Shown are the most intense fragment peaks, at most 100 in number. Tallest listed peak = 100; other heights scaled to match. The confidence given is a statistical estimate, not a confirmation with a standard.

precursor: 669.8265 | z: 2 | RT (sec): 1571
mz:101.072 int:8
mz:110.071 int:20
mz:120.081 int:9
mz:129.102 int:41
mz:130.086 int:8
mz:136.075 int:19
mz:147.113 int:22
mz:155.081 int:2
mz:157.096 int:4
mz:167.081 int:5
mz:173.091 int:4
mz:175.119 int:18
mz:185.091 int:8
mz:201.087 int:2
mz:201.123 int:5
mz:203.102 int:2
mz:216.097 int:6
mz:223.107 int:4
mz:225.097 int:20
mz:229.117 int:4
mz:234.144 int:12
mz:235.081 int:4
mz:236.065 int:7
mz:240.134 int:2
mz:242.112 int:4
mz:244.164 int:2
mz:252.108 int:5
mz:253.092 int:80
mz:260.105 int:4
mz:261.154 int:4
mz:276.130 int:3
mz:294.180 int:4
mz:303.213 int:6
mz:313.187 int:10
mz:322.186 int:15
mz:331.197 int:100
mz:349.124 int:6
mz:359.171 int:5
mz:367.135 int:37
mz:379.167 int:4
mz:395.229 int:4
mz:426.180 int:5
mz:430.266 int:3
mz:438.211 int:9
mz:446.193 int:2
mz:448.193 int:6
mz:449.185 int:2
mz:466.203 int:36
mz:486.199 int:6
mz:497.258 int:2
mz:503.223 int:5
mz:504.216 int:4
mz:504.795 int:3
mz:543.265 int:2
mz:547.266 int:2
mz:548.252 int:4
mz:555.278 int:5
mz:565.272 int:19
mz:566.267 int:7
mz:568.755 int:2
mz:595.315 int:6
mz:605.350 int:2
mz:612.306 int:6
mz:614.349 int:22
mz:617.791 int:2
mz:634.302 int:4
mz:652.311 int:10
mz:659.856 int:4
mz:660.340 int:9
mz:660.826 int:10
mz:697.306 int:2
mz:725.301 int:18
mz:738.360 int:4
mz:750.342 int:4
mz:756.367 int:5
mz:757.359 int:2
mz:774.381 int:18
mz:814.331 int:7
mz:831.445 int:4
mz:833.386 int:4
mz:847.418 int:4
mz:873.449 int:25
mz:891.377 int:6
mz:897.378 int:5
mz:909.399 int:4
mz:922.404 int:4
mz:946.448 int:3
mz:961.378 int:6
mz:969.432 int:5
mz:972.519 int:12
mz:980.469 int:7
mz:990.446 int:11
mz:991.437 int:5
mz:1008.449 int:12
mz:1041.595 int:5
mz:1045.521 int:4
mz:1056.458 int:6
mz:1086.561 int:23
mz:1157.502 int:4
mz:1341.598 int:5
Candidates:
* DHNVVC[Carbamidomethyl]PSVPSK (very strong)
PTMs: carbamidomethylation on C6
Elemental formula: C56H91N17O19S
Precursor error: -1.0 ppm
Intensity explained: 67%
Bond coverage: 10 of 11
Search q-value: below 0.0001
Precursor neutral mass: 1337.638 Da
Residues the ladder does not order: P7-S8
Fragment annotation: 147.113 y1 | 234.144 y2 | 331.197 y3 | 430.266 y4 | 614.349 y6 | 774.381 y7 | 873.449 y8 | 972.519 y9 | 1086.561 y10 | 612.306 y11++ | 253.092 b2 | 367.135 b3 | 466.203 b4 | 565.272 b5 | 725.301 b6 | 1008.449 b9 | 129.102 y1-H2O | 130.086 y1-NH3 | 313.187 y3-H2O | 756.367 y7-H2O | 757.359 y7-NH3 | 235.081 b2-H2O | 349.124 b3-H2O | 448.193 b4-H2O | 547.266 b5-H2O | 891.377 b8-H2O | 446.193 b8-H2O++ | 990.446 b9-H2O | 225.097 a2 | 438.211 a4 | 697.306 a6 | 660.826 precursor-H2O++ | 157.096 int PS-CO | 167.081 int PS-H2O | 185.091 int PS | 252.108 int HN | 260.105 int VC[Carbamidomethyl] | 359.171 int VVC[Carbamidomethyl] | 110.071 imm(H)

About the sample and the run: Organism: Nasonia vitripennis. Protein cleavage by trypsin. The experiment used Q Exactive HF as its mass spectrometer.